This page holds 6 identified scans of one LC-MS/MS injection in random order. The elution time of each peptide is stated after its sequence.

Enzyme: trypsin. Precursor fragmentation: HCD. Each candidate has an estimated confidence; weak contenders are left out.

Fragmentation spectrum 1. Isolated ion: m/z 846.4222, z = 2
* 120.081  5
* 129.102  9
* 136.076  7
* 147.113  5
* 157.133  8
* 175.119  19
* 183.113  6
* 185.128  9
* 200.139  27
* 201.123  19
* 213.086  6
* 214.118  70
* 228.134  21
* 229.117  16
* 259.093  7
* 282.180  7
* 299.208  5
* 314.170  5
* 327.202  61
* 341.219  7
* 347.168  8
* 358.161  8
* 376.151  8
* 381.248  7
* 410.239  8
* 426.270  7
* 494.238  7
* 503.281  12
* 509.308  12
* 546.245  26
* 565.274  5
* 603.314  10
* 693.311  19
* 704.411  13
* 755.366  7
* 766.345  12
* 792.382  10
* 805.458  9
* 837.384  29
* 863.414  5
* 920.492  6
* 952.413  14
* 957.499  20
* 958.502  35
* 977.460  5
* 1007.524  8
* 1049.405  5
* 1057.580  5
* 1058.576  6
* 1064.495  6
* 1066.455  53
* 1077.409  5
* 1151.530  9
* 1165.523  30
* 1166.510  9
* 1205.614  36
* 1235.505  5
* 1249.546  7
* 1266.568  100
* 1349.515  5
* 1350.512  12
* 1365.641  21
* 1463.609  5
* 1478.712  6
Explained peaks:
y1 +R 175.12
y3 +GD 347.17
y4 +F 494.24
y5 +A 565.27
y7 +SN 766.35
y8 +A 837.38
y9 +D 952.41
y10 +N 1066.46
y11 +V 1165.52
y12 +T 1266.57
y13 +V 1365.64
y14 +L 1478.71
b2 +VN 214.12
b3 +L 327.20
b4 +V 426.27
y12-NH3 1249.55
b5-H2O 509.31
a3 299.21
internal VT-H2O 183.11
internal NL-CO 200.14
internal VT 201.12
internal NL 228.13
F immonium 120.08
Top candidate: VNLVTVNDASNAFGDR
Conf.: almost certain
Likely also present: AIELDSSNAVFPC(+57.02)NR, charge 2, m/z 846.91; its peaks: b2 185.13, b3 314.17, y4 546.25, y5 693.31, y6 792.38, y7 863.41, y8 977.46, y9 1064.50, y10 1151.53
Recorded at 43.1 min

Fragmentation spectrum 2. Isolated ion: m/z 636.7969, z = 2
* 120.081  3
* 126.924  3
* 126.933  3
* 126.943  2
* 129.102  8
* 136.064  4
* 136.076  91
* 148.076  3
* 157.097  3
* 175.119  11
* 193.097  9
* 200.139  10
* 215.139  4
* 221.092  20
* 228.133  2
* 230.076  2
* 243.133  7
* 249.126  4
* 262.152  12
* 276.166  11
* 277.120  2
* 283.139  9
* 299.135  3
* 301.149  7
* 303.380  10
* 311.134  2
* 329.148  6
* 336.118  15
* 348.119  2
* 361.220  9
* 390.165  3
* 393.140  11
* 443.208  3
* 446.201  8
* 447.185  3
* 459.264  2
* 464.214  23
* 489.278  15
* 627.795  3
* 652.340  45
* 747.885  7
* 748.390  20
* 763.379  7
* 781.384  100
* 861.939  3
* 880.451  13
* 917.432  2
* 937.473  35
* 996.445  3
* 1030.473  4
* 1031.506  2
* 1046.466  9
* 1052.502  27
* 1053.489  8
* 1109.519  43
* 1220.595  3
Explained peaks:
y1 +R 175.12
y2 +S 262.15
y3 +V 361.22
y4 +Q 489.28
y5 +Y 652.34
y6 +E 781.38
y7 +V 880.45
y8 +G 937.47
y9 +D 1052.50
y10 +G 1109.52
b2 +YG 221.09
b3 +D 336.12
b4 +G 393.14
y6-H2O 763.38
a2 193.10
p-H2O++ 627.80
internal GV-CO 129.10
internal GV 157.10
internal QV-CO 200.14
internal QV 228.13
internal GDG 230.08
internal GDGV 329.15
Y immonium 136.08
Top candidate: YGDGVEYQVSR
Conf.: almost certain
Recorded at 20.4 min

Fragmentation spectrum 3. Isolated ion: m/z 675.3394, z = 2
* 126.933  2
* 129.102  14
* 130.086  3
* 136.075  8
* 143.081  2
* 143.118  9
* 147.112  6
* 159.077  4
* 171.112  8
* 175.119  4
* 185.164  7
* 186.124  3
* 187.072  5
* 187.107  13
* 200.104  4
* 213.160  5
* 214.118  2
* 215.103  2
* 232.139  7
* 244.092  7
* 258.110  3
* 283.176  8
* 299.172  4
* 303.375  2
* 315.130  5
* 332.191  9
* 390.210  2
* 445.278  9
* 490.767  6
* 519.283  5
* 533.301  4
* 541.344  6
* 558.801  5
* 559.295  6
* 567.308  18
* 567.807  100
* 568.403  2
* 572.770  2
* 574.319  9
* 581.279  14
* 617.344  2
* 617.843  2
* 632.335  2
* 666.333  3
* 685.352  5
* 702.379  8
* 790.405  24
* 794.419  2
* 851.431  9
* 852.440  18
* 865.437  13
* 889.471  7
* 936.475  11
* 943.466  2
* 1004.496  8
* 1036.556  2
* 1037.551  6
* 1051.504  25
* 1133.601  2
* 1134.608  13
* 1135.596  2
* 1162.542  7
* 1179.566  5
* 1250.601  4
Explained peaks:
y1 +K 147.11
y3 +GQ 332.19
y4 +L 445.28
y5 +E 574.32
y6 +Q 702.38
y7 +Y 865.44
y8 +A 936.48
y9 +D 1051.50
y10 +Q 1179.57
y11 +A 1250.60
b2 +VA 171.11
b3 +Q 299.17
y1-H2O 129.10
y1-NH3 130.09
y6-NH3 685.35
y10-NH3 1162.54
y10-H2O++ 581.28
a2 143.12
p-H2O++ 666.33
internal AQD 315.13
Y immonium 136.08
Top candidate: VAQDAYQELGQK
Conf.: almost certain
Likely also present: DVPGKGNFASVTR, charge 2, m/z 674.35; its peaks: y1 175.12, b2 215.10, y5 533.30, y7 794.42, y8 851.43, y10 1036.56, y11 1133.60
Recorded at 19.3 min

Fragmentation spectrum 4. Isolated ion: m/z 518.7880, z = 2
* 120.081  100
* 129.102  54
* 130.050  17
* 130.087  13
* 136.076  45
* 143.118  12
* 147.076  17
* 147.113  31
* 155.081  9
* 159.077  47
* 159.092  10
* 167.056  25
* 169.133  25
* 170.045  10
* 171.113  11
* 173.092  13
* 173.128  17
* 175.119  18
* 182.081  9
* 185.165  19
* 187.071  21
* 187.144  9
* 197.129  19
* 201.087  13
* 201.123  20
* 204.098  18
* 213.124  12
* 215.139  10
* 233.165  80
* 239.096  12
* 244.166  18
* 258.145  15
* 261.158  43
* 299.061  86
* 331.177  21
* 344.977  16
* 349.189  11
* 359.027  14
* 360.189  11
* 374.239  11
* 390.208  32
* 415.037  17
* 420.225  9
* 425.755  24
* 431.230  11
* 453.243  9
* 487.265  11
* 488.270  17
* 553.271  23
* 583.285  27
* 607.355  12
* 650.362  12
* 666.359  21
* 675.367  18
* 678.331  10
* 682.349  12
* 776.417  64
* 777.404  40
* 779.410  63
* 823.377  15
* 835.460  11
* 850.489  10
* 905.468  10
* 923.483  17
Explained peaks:
y1 +K 147.11
y3 +LN 374.24
y6 +SDV 675.37
y8 +FT 923.48
b2 +LF 261.16
b7 776.42
y1-H2O 129.10
y1-NH3 130.09
y8-H2O 905.47
y8-H2O++ 453.24
b4-H2O 431.23
a2 233.17
F immonium 120.08
Top candidate: LFTSDVLNK
Conf.: almost certain
Recorded at 33.1 min

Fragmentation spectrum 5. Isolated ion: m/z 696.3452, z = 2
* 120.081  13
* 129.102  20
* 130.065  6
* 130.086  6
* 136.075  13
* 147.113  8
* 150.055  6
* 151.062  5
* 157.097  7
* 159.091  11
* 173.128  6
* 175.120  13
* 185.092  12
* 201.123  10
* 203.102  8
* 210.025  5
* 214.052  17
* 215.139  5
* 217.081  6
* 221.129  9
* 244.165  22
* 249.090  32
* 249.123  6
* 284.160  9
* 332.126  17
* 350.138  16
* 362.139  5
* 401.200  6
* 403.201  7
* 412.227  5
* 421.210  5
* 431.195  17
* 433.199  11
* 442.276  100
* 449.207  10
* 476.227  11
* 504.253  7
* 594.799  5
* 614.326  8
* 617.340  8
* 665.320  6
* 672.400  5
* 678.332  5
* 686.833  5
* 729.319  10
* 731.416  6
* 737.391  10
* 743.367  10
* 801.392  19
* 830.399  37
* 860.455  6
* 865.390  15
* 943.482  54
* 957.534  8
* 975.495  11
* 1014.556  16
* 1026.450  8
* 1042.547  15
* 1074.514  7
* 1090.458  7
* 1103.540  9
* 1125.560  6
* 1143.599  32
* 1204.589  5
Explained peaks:
y1 +R 175.12
y4 +PGL 442.28
y6 +GD 614.33
y7 +E 743.37
y8 +S 830.40
y9 +L 943.48
y10 +V 1042.55
y11 +T 1143.60
b2 +TM(+15.99) 249.09
b3 +T 350.14
b4 +V 449.21
b2-CH4SO 185.09
b3-H2O 332.13
b4-H2O 431.20
a4 421.21
internal TV-CO 173.13
internal TV 201.12
internal SE 217.08
Top candidate: TM(+15.99)TVLSEGDPGLR
Conf.: almost certain
Recorded at 27.9 min

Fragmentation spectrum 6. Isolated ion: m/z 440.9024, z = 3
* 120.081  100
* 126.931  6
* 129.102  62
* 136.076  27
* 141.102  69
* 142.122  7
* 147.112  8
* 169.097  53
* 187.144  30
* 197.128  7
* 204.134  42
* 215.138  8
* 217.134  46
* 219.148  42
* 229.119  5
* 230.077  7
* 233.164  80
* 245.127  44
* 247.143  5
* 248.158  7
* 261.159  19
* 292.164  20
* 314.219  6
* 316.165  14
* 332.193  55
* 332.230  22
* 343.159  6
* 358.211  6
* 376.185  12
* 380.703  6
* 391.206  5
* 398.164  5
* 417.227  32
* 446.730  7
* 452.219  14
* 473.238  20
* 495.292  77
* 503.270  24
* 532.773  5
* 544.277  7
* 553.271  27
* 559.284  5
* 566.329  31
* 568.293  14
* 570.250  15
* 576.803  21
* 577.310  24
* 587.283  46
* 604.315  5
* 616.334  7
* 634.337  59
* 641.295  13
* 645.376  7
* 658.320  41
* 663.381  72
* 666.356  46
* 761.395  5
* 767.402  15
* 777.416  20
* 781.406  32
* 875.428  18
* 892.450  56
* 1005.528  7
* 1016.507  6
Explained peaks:
y1 +K 147.11
y2 +G 204.13
y3 +K 332.23
y4 +Y 495.29
y5 +A 566.33
y6 +P 663.38
y6++ 332.19
y7 +N 777.42
y8 +D 892.45
y8++ 446.73
y9 +I 1005.53
y9++ 503.27
y10++ +F 576.80
y11+++ +P 417.23
b2 +AP 169.10
b3 +F 316.17
b5 +ID 544.28
b6 +N 658.32
b10++ 559.28
y1-H2O 129.10
y3-H2O 314.22
y7-NH3++ 380.70
y8-NH3 875.43
y10-NH3++ 568.29
y11-H2O++ 616.33
b6-NH3 641.30
a2 141.10
internal PF-CO 217.13
internal ID 229.12
internal DN 230.08
internal FI-CO 233.16
internal PF 245.13
internal FI 261.16
internal YK 292.16
internal IDN 343.16
internal PFI 358.21
internal FID 376.19
internal DNPA 398.16
internal PFID 473.24
internal PFIDN 587.28
F immonium 120.08
Y immonium 136.08
y10++ M+1 577.31
Top candidate: APFIDNPAYKGK
Conf.: almost certain
Recorded at 21.0 min